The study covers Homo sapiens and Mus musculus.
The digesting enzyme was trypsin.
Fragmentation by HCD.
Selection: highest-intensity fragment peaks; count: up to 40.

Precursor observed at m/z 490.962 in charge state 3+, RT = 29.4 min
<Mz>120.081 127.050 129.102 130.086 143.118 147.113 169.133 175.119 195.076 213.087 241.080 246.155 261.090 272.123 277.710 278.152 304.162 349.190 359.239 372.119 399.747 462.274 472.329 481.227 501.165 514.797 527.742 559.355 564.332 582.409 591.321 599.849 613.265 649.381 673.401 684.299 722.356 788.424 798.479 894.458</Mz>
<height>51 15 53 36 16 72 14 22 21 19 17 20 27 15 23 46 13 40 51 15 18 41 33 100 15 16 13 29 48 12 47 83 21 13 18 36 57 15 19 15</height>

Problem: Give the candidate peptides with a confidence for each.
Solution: KRIALTDNSLIAR 0.99

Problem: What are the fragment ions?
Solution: y1 at 175.119 | y2 at 246.155 | y3 at 359.239 | b7²⁺ at 399.747 | y4 at 472.329 | y5 at 559.355 | b5 at 582.409 | y6 at 673.401 | y7 at 788.424 | b7 at 798.479
Likely also present: QEMELAMK [z=2] - y1 at 147.113 | y2 at 278.152 | y3 at 349.190 | y4 at 462.274 | y5 at 591.321 | y6 at 722.356